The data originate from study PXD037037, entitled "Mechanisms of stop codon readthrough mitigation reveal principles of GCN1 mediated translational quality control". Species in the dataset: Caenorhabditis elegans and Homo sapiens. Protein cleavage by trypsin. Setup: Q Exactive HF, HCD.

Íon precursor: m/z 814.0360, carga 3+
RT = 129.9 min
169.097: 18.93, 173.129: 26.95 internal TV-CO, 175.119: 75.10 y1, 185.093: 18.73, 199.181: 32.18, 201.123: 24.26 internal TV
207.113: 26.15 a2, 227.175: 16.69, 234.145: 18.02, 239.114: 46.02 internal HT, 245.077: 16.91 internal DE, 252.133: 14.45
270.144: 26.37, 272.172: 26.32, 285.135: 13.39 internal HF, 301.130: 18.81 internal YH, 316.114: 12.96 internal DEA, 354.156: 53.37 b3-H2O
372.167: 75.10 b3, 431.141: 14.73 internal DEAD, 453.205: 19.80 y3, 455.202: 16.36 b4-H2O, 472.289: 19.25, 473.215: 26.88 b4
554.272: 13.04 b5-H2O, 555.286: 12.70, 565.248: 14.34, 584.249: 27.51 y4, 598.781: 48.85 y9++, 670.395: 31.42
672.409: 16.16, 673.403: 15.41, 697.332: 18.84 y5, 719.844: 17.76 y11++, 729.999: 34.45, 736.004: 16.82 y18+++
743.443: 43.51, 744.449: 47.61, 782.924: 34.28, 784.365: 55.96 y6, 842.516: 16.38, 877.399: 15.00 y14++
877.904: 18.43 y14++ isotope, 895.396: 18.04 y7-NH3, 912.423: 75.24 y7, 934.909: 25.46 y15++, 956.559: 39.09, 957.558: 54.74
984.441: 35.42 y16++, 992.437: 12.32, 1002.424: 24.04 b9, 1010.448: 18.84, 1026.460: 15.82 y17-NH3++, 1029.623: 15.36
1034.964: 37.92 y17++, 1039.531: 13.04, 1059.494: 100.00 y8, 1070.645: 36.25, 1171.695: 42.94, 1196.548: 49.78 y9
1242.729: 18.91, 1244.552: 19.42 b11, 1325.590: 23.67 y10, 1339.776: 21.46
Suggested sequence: AYHTVDEADLEHFQSLMYDR
ID confidence: 99%
Modified residues: none
Elemental formula: C107H154N28O36S
Calculated mass: 2439.0801 Da
Explained intensity: 61%
Bond coverage: 15 of 19
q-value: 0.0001
From protein: Glucosidase 2 subunit beta (CELE_ZK1307.8, G5EC87)
Species: Caenorhabditis elegans
Order not fixed by the main ion series: A1-Y2, E7-D9, Y18-D19